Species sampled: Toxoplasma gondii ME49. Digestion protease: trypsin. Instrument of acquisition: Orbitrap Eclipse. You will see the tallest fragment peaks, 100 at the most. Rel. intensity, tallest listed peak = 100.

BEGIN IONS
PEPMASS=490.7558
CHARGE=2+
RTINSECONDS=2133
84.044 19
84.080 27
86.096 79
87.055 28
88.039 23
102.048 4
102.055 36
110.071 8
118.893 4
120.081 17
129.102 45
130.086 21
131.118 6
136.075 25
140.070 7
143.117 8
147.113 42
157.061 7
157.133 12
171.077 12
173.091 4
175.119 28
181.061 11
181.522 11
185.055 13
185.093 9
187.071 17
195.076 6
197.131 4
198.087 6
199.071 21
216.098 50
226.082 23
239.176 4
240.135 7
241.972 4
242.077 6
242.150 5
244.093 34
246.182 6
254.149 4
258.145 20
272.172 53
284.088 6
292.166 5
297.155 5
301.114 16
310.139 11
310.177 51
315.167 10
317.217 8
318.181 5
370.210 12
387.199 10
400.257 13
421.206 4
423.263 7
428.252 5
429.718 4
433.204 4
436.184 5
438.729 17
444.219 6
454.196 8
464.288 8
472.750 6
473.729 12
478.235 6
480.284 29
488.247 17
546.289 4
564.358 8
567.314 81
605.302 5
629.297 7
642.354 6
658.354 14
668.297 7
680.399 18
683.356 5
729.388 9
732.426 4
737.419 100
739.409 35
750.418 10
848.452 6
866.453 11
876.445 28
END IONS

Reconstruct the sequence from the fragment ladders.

With m/z 490.7558 and charge 2+, the precursor has a neutral mass of 979.497 Da.

y ladder (C-terminus first), start = water + proton (19.018):
y1 147.113: +128.095 = K
y2 310.177: +163.064 = Y
y3 423.263: +113.086 = L/I
y4 480.284: +57.021 = G
y5 567.314: +87.030 = S
y6 680.399: +113.085 = L/I
y7 737.419: +57.020 = G
y8 866.453: +129.034 = E
Gap from the last y ion to MH+: 114.05 = N

The b-ion series, read from the N-terminus, with a start of 1.007 (one proton):
b2 244.093: +243.086 = a gap that fits D + Q, or E + N, or G + W (order open)
b3 301.114: +57.021 = G

Spectrum assigned to NEGISGLYK (calc. 979.497 Da). These steps cannot tell L from I.

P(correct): 0.99
Assigned peaks: {"84.044": "imm. E-H2O", "84.080": "imm. K-NH3", "86.096": "imm. L/I", "87.055": "a1+", "102.055": "imm. E", "129.102": "y1-H2O+", "130.086": "y1-NH3+", "136.075": "imm. Y", "147.113": "y1+", "187.071": "internal EG", "216.098": "a2+", "226.082": "b2-H2O+", "240.135": "internal GIS-H2O", "244.093": "b2+", "258.145": "internal GIS", "284.088": "b3-NH3+", "292.166": "y2-H2O+", "301.114": "b3+", "310.177": "y2+", "315.167": "internal GISG", "421.206": "internal SGLY", "423.263": "y3+", "480.284": "y4+", "567.314": "y5+", "680.399": "y6+", "737.419": "y7+", "848.452": "y8-H2O+", "866.453": "y8+"}